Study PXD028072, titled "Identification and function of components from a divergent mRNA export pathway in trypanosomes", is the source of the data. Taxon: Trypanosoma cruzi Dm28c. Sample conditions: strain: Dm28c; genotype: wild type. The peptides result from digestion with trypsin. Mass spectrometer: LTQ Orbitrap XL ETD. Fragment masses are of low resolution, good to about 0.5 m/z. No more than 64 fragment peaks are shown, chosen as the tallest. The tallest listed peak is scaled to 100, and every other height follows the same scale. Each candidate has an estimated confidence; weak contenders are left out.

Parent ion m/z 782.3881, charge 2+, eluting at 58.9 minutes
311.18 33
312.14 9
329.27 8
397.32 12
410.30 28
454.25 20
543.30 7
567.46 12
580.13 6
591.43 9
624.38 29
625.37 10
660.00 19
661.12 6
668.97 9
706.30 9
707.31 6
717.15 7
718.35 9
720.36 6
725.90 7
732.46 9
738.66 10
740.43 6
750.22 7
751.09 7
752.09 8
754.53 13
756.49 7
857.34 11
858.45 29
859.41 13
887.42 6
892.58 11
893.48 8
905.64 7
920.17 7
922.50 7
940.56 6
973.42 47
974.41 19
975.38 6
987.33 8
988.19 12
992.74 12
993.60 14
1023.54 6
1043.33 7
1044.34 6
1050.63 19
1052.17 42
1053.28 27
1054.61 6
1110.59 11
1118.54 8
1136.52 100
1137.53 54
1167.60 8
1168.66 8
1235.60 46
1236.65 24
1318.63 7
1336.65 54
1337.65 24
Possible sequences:
- NLTVYDSFGLGSYK (99%)
Calculated mass: 1562.7617 Da
Precursor error: -0.0 ppm
Protein match: AB hydrolase-1 domain-containing protein (TCDM_00679, V5BBC2)
Location: 67-80
Species: Trypanosoma cruzi
Residues the ladder does not order: N1-L2, S7-F8, S12-K14
Labelled peaks: 311.18 [b_3-H2O], 329.27 [b_3], 397.32 [y_3], 410.30 [b_4-H2O], 454.25 [y_4], 567.46 [y_5], 591.43 [b_5], 624.38 [y_6], 625.37 [y_6 isotope], 660.00 [y_12-H2O++], 668.97 [y_12++], 706.30 [b_6], 707.31 [b_6 isotope], 858.45 [y_8], 859.41 [y_8 isotope], 922.50 [b_8-H2O], 940.56 [b_8], 973.42 [y_9], 974.41 [y_9 isotope], 1110.59 [b_10], 1118.54 [y_10-H2O], 1136.52 [y_10], 1137.53 [y_10 isotope], 1167.60 [b_11], 1235.60 [y_11], 1236.65 [y_11 isotope], 1318.63 [y_12-H2O], 1336.65 [y_12], 1337.65 [y_12 isotope]